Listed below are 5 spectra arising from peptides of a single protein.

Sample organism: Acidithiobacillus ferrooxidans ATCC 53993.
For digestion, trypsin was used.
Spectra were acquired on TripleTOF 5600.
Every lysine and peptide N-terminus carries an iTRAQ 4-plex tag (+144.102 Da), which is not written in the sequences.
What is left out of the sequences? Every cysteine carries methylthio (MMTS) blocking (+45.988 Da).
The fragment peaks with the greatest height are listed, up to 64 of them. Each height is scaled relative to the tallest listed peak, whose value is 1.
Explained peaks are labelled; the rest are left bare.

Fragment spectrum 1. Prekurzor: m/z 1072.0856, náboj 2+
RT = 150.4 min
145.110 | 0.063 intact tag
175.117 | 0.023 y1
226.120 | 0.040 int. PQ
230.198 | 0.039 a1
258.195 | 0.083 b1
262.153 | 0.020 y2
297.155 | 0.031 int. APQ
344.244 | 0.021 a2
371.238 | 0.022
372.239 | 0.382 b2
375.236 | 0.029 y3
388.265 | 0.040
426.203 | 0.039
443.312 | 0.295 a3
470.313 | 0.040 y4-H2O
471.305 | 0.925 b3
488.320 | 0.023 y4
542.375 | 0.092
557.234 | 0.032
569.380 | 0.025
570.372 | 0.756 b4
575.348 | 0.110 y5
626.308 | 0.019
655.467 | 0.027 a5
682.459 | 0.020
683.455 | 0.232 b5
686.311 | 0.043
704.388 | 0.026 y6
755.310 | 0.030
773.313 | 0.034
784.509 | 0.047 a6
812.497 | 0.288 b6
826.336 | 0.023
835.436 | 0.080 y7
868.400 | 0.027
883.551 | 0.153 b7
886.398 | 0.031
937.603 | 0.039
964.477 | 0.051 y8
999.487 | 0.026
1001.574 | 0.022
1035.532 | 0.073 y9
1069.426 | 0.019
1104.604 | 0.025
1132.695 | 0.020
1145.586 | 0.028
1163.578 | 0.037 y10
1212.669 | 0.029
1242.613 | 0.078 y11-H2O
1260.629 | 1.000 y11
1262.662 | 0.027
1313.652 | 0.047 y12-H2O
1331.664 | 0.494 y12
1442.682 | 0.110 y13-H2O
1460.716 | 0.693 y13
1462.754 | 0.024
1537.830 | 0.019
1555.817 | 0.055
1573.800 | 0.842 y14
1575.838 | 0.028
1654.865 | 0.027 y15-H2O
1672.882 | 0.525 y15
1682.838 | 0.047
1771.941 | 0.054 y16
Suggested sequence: LNVVIEAPQAEMESIISR
Match probability: 99%
Could also be: -

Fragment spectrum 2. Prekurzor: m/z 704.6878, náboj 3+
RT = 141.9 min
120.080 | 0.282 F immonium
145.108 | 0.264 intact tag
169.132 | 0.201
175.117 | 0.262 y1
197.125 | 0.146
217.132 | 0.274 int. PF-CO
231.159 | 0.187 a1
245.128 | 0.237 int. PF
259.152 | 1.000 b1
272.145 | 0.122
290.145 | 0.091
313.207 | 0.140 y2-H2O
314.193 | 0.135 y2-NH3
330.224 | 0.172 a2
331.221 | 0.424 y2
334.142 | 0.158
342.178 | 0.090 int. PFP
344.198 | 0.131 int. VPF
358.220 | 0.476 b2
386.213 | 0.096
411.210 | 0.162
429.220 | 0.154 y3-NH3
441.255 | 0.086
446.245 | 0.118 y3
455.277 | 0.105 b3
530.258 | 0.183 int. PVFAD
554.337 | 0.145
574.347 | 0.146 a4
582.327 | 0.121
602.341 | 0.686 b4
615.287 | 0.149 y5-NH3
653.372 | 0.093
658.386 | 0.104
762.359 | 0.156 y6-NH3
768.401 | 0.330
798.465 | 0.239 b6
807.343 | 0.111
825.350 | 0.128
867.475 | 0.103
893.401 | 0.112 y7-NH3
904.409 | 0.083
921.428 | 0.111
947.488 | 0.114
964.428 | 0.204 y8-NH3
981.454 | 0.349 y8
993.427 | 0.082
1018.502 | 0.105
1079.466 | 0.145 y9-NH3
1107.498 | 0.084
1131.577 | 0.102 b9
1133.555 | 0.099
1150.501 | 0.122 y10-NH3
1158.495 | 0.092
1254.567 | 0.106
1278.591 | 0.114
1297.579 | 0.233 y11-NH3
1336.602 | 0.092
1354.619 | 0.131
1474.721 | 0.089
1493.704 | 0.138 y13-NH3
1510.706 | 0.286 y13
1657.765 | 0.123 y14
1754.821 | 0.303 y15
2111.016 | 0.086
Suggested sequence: NVPFPVFADAMFADDRR
Match probability: 99%
Could also be: -

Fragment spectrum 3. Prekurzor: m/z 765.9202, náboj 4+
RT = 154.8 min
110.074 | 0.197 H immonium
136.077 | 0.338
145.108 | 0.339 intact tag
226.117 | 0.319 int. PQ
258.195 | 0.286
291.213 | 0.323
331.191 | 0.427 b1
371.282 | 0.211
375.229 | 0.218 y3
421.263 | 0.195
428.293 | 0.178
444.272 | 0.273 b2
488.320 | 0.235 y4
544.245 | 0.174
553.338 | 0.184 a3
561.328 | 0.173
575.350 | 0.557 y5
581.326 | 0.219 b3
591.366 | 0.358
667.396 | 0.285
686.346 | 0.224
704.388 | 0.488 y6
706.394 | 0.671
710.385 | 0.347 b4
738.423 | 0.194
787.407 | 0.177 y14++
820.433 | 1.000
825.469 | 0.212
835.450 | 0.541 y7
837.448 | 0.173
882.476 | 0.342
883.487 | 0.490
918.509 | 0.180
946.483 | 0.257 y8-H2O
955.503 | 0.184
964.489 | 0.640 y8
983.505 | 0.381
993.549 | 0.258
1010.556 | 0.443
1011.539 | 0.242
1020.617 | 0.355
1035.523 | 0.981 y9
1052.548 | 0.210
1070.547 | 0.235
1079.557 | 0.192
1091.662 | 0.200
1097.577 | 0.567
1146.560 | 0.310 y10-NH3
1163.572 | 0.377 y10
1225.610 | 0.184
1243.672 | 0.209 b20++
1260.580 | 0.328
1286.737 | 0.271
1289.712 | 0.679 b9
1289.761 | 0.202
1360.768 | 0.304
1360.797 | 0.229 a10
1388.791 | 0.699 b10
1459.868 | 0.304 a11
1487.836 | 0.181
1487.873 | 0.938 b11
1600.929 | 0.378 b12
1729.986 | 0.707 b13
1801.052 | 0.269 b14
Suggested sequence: WIHEPVRLNVVIEAPQAEMESIISR
Match probability: 99%
Could also be: -

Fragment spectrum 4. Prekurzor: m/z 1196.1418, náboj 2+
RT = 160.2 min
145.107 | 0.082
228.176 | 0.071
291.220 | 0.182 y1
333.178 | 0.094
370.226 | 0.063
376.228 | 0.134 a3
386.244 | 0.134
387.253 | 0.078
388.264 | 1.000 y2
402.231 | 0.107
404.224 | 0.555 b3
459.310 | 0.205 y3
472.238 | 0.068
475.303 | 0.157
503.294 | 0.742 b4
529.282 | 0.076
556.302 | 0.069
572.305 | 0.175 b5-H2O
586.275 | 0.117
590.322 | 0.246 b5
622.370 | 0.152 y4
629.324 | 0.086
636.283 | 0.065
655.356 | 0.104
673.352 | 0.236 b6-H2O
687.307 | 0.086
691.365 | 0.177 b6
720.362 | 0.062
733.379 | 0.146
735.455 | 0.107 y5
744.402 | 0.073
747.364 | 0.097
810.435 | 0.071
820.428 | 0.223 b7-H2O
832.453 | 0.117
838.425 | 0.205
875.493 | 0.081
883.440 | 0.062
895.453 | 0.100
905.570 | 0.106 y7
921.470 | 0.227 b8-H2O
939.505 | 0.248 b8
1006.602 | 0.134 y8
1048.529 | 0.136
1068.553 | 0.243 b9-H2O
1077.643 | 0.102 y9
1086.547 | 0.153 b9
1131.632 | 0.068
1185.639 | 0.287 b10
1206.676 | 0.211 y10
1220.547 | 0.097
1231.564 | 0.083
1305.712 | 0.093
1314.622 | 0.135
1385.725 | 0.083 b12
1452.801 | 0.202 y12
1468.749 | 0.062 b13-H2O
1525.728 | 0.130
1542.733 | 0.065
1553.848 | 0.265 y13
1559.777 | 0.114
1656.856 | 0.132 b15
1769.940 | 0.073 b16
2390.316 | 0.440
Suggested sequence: TSAVSTFTFVEATGLLYAPK
Match probability: 99%
Could also be: -

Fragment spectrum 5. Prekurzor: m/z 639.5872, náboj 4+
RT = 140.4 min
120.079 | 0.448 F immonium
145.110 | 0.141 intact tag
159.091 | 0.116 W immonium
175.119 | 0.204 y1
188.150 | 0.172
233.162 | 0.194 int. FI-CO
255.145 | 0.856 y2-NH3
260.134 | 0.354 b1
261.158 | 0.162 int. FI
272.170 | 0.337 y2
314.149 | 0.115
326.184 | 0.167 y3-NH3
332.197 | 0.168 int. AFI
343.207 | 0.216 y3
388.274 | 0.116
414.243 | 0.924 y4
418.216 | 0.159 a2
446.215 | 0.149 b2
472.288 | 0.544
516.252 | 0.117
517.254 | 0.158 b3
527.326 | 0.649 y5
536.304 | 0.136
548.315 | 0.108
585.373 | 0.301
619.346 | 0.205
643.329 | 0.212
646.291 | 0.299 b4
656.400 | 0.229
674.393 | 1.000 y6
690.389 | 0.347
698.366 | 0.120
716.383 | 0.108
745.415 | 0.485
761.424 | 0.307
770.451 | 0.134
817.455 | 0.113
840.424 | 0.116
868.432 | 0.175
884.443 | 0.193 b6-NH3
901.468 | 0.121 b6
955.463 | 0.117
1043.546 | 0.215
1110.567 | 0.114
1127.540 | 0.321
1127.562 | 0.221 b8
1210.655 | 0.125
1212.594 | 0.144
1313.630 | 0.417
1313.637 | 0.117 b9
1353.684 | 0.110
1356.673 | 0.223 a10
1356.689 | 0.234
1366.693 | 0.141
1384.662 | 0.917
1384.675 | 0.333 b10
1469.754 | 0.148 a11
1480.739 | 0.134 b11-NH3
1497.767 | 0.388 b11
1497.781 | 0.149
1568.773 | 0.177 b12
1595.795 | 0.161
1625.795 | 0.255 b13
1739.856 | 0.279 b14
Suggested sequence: DWAEVRPEWALAGNAAFIAAPR
Match probability: 99%
Could also be: -

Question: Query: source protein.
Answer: Probable inorganic carbon transporter subunit DabA (dabA, B5ERS0).

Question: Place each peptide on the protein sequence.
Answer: NVPFPVFADAMFADDRR (111-127), TSAVSTFTFVEATGLLYAPK (424-443), DWAEVRPEWALAGNAAFIAAPR (647-668), WIHEPVRLNVVIEAPQAEMESIISR (764-788), LNVVIEAPQAEMESIISR (771-788).

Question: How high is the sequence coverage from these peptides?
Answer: 84 of 825 residues (10%).